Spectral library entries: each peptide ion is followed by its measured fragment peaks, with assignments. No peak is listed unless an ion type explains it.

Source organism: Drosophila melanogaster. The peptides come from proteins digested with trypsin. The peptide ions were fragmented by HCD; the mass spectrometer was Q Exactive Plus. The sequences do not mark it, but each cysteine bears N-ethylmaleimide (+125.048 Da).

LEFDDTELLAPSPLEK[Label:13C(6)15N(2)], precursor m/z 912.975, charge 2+
BEGIN PEAKS
    137.117[47] [y1-H2O+]
    155.127[63] [y1+]
    183.150[45] [internal-PL-CO]
    185.128[97] [internal-LA]
    211.144[49] [internal-PL]
    215.139[248] [a2+]
    243.134[411] [b2+]
    282.181[46] [internal-LAP]
    284.171[58] [y2+]
    378.130[79] [internal-FDD]
    390.202[54] [b3+]
    477.234[85] [a4+]
    494.307[291] [y4+]
    505.230[68] [b4+]
    524.272[46] [internal-PSPLE]
    581.339[74] [y5+]
    620.255[63] [b5+]
    660.383[62] [y6-H2O+]
    678.392[999] [y6+]
    703.293[73] [b6-H2O+]
    721.304[90] [b6+]
    731.420[45] [y7-H2O+]
    749.430[948] [y7+]
    832.334[61] [b7-H2O+]
    850.348[111] [b7+]
    862.514[497] [y8+]
    945.420[62] [b8-H2O+]
    963.432[123] [b8+]
    975.598[296] [y9+]
    1058.503[45] [b9-H2O+]
    1104.642[173] [y10+]
    1147.552[53] [b10+]
    1205.689[139] [y11+]
    1320.718[91] [y12+]
    1435.744[134] [y13+]
    1582.812[138] [y14+]
END PEAKS
Posterior probability: 0.99

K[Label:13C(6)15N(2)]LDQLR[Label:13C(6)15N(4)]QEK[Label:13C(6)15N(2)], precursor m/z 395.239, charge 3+
BEGIN PEAKS
    84.045[65] [immonium E-H2O]
    86.097[371] [immonium L/I]
    88.040[32] [immonium D]
    101.072[47] [immonium Q]
    102.056[58] [immonium E]
    137.117[475] [y1-H2O+]
    155.127[141] [y1+]
    337.234[38] [a3+]
    389.231[999] [parent-H2O+++]
    401.238[36] [y6-H2O++]
    401.731[68] [y6-NH3++]
    410.244[161] [y6++]
    467.758[348] [y7++]
    515.292[126] [b8++]
    524.300[864] [y8++]
    934.507[37] [y7+]
END PEAKS
Posterior probability: 0.85

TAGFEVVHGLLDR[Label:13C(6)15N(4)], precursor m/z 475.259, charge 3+
BEGIN PEAKS
    101.071[180] [internal-AG-CO]
    102.056[35] [immonium E]
    110.072[135] [immonium H]
    120.081[210] [immonium F]
    129.066[24] [internal-AG]
    145.097[999] [a2+]
    173.092[422] [b2+]
    177.102[169] [internal-GF-CO]
    185.127[196] [y1+]
    199.144[26] [internal-VV]
    201.123[41] [internal-EV-CO]
    205.097[190] [internal-GF]
    229.119[28] [internal-EV]
    230.114[65] [b3+]
    277.118[42] [internal-FE]
    300.154[26] [y2+]
    334.140[236] [internal-GFE]
    360.705[213] [y6++]
    376.187[31] [internal-FEV]
    405.177[28] [internal-AGFE]
    410.240[84] [y7++]
    413.237[34] [y3+]
    433.208[127] [internal-GFEV]
    459.773[109] [y8++]
    469.253[31] [parent-H2O+++]
    515.290[76] [y9-H2O++]
    524.295[154] [y9++]
    526.322[36] [y4+]
    583.344[352] [y5+]
    597.830[90] [y10++]
    626.340[599] [y11++]
    661.859[158] [y12++]
    720.403[426] [y6+]
    819.471[257] [y7+]
    918.540[92] [y8+]
    1047.582[54] [y9+]
END PEAKS
Posterior probability: 0.99

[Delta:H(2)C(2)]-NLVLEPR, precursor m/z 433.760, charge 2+
BEGIN PEAKS
    70.066[219] [immonium P]
    72.082[136] [immonium V]
    86.097[999] [immonium L/I]
    113.071[94] [a1+]
    141.066[46] [b1+]
    175.119[68] [y1+]
    226.155[743] [a2+]
    254.150[647] [b2+]
    255.145[44] [y2-NH3+]
    272.172[565] [y2+]
    325.224[60] [a3+]
    353.219[71] [b3+]
    401.214[87] [y3+]
    425.246[37] [parent-NH3++]
    514.299[705] [y4+]
    613.367[528] [y5+]
END PEAKS
Posterior probability: 0.90